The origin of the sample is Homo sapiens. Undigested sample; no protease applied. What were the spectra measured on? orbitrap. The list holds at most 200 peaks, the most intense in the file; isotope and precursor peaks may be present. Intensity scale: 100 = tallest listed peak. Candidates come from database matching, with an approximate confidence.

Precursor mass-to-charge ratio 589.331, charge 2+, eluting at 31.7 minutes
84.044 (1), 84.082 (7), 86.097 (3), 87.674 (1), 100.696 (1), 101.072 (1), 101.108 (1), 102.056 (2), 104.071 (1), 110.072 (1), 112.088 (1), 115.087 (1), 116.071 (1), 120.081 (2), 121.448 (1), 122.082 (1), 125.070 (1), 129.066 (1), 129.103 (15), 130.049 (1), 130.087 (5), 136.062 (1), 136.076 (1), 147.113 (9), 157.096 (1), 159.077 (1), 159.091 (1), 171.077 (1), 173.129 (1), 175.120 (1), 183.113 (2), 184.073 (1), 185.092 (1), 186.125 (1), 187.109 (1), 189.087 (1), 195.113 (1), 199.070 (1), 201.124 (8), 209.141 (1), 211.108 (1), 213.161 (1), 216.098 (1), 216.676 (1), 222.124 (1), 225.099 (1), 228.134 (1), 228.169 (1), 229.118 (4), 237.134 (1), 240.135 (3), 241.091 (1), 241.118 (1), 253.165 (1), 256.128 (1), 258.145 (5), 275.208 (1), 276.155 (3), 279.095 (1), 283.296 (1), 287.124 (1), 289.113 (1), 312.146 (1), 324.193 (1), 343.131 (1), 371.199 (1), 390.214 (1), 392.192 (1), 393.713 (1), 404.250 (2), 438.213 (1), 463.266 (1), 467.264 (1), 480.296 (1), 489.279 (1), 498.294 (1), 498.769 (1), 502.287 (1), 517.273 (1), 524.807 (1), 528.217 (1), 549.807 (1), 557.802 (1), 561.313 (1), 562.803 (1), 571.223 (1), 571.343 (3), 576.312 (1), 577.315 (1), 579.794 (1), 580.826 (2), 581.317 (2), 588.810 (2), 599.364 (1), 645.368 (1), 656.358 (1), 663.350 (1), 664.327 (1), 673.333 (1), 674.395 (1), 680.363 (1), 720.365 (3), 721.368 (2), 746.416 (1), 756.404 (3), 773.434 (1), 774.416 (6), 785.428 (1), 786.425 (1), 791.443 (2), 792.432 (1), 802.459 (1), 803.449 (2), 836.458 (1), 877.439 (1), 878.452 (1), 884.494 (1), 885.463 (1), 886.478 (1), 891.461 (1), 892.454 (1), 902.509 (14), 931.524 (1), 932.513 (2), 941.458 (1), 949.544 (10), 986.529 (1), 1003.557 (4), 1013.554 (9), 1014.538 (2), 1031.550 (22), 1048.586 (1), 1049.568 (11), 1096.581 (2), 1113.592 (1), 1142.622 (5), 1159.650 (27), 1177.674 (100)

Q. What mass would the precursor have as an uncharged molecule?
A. It is 1176.647 Da, since (m/z − 1.00728) × 2 gives that value.

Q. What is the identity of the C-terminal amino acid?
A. Lysine [K].

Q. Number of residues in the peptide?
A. Its length is 9 residues.

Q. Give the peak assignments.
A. 147.11 = y1+; 276.16 = y2+; 404.25 = y3+; 680.36 = y5+; 836.46 = y6+; 949.54 = y7+; 524.81 = y8++; 229.12 = b2+; 645.37 = b5+; 774.42 = b6+; 902.51 = b7+; 1031.55 = b8+; 129.10 = y1-H2O+; 130.09 = y1-NH3+; 258.15 = y2-H2O+; 931.52 = y7-H2O+; 932.51 = y7-NH3+; 211.11 = b2-H2O+; 324.19 = b3-H2O+; 480.30 = b4-H2O+; 756.40 = b6-H2O+; 884.49 = b7-H2O+; 102.06 = a1+; 201.12 = a2+; 746.42 = a6+; 1003.56 = a8+; 561.31 = internal RFEK; 84.04 = imm. E-H2O; 84.08 = imm. K-NH3; 86.10 = imm. L/I; 101.11 = imm. K; 112.09 = imm. R-NH3; 120.08 = imm. F

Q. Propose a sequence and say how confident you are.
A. EVIRFEKEK (prob. 99%)

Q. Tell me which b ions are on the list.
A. b2, b5, b6, b7 and b8.

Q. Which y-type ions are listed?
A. y1, y2, y3, y5, y6, y7 and y8.